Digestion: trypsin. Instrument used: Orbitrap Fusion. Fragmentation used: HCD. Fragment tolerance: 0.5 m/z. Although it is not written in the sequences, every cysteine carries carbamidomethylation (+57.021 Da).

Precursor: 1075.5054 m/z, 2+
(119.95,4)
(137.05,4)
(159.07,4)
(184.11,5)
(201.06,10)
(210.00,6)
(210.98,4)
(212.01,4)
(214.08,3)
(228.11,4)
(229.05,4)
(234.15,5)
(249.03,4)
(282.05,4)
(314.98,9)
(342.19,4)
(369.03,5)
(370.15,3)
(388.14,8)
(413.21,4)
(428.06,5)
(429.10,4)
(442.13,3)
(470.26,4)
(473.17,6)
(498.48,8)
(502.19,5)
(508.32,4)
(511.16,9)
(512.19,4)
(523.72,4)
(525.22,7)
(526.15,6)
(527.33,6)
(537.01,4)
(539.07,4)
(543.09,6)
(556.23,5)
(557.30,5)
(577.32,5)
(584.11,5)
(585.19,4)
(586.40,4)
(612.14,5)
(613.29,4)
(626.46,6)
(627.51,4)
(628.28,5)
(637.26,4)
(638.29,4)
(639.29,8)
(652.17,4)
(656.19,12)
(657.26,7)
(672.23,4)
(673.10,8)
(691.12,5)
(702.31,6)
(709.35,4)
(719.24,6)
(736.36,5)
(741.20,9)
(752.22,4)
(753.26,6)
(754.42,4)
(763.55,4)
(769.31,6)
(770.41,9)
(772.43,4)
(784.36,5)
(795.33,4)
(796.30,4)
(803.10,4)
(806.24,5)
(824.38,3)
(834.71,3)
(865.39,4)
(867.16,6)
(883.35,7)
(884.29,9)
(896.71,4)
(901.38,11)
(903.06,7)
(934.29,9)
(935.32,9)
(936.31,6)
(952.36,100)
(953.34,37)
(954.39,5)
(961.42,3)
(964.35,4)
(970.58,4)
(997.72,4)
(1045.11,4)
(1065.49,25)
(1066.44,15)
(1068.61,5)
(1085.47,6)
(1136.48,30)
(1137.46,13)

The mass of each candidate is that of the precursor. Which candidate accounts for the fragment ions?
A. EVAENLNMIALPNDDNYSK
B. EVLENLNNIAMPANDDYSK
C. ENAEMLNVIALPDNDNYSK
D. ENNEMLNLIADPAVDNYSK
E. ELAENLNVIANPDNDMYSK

A: EVAENLNMIALPNDDNYSK.

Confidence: near certain
Fragment ions: y2 at 234.15; y4 at 511.16; y6 at 741.20; y8 at 952.36; y9 at 1065.49; y10 at 1136.48; b5 at 543.09; b6 at 656.19; b7 at 770.41; b8 at 901.38; b10 at 1085.47; y8-H2O at 934.29; y8-NH3 at 935.32; b3-H2O at 282.05; b5-H2O at 525.22; b6-H2O at 638.29; b6-NH3 at 639.29; b7-NH3 at 753.26; b8-H2O at 883.35; b8-NH3 at 884.29; a2 at 201.06; a6 at 628.28; y8-NH3 13C at 936.31; y8 13C at 953.34; y10 13C at 1137.46